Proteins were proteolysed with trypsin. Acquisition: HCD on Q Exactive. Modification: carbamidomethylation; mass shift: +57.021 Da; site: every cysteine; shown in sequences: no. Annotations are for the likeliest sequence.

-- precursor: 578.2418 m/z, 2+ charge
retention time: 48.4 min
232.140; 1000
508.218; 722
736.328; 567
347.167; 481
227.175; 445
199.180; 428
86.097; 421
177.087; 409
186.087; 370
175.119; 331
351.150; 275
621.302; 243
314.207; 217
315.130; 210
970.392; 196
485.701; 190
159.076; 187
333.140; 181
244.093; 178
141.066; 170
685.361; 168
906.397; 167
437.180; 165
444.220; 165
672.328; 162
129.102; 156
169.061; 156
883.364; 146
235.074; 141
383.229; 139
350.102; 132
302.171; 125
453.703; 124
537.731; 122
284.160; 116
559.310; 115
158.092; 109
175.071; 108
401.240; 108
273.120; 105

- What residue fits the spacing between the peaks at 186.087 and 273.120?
  Observed difference: 87.033. Matching residue: serine (S). Residue mass: 87.032.

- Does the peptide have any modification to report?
  Yes. What should be reported: oxidation on M4 and oxidation on M8.

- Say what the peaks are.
  175.119 y1 +R | 437.180 y3 +M(ox)D | 508.218 y4 +A | 621.302 y5 +I | 736.328 y6 +D | 883.364 y7 +M(ox) | 970.392 y8 +S | 485.701 y8^2 | 186.087 b2 +AN | 273.120 b3 +S | 444.220 y4-64 | 672.328 y6-64 | 906.397 y8-64 | 453.703 y8-64^2 | 169.061 b2-17 | 158.092 a2 | 350.102 SM(ox)D internal | 86.097 imm. L/I

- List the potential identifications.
  ANSM(ox)DIAM(ox)DR
Posterior probability: 99%
Close rivals: n/a

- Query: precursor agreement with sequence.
  The deviation from the calculated m/z of 578.2421 is -0.5 ppm.

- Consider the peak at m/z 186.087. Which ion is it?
  The ion b2 accounts for m/z 186.087: the first 2 residues (AN), charge 1+.

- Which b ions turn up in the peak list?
  b2 and b3.